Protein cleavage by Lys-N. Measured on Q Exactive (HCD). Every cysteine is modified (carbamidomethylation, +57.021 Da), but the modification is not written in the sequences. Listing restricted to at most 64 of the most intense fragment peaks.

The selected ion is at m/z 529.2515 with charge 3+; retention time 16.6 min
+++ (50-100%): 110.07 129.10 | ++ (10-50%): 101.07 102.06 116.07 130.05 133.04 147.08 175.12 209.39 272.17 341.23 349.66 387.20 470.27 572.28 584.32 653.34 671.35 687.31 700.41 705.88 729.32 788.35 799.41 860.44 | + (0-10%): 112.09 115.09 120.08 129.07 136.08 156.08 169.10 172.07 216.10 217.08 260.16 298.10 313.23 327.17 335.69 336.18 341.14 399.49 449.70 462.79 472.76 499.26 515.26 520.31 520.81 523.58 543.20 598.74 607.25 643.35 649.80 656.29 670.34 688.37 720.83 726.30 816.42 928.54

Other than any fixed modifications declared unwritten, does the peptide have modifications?
No, nothing to report.

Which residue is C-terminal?
The residue is glutamine (Q).

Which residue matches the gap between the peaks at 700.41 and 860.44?
The gap is 160.03, which matches cysteine (C) with carbamidomethylation, residue mass 160.03.

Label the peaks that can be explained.
101.07 [Q immonium] | 102.06 [E immonium] | 110.07 [H immonium] | 112.09 [R-NH3 immonium] | 129.07 [y(1)-H2O] | 130.05 [y(1)-NH3] | 133.04 [C(cam) immonium] | 147.08 [y(1)] | 169.10 [b(2)-NH3] | 260.16 [y(2)] | 272.17 [a(3)] | 499.26 [y(8)++] | 523.58 [parent-NH3+++] | 598.74 [b(10)-NH3++] | 607.25 [b(10)++] | 700.41 [y(6)] | 726.30 [b(6)] | 729.32 [y(12)++] | 860.44 [y(7)]

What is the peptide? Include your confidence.
KGNECHCGNRILQ, 99%